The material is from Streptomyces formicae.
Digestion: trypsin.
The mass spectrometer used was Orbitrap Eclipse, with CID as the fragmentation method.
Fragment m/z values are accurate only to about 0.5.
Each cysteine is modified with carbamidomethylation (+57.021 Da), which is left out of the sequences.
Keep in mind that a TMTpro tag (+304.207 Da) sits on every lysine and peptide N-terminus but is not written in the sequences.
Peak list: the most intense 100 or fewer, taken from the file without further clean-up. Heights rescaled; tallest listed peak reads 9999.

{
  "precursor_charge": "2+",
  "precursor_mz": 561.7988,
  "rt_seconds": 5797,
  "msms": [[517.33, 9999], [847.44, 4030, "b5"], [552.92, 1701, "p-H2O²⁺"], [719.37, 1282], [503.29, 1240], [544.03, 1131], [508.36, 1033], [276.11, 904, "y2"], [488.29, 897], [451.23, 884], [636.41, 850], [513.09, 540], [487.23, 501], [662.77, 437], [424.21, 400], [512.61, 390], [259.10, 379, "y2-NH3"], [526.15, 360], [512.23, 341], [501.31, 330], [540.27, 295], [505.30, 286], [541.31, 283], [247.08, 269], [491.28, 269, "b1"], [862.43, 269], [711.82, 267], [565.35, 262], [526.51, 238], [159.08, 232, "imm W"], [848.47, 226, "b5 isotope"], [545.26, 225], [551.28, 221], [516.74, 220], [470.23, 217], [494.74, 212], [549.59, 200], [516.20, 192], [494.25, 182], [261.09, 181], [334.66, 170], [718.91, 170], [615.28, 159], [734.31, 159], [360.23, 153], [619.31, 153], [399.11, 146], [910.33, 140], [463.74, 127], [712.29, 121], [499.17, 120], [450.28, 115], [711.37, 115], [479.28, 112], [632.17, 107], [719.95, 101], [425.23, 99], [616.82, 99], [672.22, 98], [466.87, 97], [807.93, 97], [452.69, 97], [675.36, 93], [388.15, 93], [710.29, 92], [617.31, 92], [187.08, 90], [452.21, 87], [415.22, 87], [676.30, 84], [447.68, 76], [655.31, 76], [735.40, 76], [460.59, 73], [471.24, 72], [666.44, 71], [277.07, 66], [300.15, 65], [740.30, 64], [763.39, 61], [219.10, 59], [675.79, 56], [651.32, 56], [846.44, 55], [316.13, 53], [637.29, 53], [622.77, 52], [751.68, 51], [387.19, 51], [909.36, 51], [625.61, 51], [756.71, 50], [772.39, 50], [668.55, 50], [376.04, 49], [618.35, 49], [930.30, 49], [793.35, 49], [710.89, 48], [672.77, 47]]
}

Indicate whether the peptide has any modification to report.
Nope.

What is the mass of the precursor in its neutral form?
With 1.00728 as the proton mass, (m/z − 1.00728) × 2 = 1121.583 Da.

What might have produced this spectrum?
WGADLWA (confidence 90%)

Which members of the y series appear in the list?
y2.

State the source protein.
Putative integral membrane protein (KY5_1290c, A0A291Q475), residues 207 to 213.